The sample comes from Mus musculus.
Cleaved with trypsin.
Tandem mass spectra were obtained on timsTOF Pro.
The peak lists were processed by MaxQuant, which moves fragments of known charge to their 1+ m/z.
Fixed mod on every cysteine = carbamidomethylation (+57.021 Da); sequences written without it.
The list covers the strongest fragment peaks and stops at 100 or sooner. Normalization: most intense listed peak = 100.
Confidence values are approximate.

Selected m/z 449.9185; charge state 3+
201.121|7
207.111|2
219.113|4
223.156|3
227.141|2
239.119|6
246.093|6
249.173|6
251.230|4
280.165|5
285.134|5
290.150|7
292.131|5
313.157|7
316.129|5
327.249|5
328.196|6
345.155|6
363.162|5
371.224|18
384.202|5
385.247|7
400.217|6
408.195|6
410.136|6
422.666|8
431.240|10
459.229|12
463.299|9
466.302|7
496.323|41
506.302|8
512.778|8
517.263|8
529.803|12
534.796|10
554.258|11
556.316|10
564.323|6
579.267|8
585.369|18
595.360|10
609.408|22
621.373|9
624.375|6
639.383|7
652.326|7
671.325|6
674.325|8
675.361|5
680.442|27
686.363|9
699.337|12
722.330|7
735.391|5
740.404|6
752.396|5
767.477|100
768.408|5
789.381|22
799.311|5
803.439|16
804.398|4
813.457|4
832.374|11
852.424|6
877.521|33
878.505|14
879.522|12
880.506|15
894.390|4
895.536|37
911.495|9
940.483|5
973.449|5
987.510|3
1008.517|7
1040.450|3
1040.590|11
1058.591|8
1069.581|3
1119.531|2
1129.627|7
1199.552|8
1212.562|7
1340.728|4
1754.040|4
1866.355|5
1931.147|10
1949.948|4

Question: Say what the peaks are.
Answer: 496.32 y4, 609.41 y5 +L, 680.44 y6 +A, 767.48 y7 +S, 895.54 y8 +Q, 1058.59 y9 +Y, 529.80 y9^2+, 1129.63 y10 +A, 219.11 b2 +AF, 290.15 b3 +A, 852.42 b8, 877.52 y8-H2O, 878.51 y8-NH3, 1040.59 y9-H2O, 556.32 y10-H2O^2+, 400.22 internal QSAL, 463.30 internal LVLH

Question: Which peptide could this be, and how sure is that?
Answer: AFAYQSALVLHK [confident]

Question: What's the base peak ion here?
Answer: That peak, m/z 767.477, is y7: the last 7 residues (SALVLHK), charge 1+.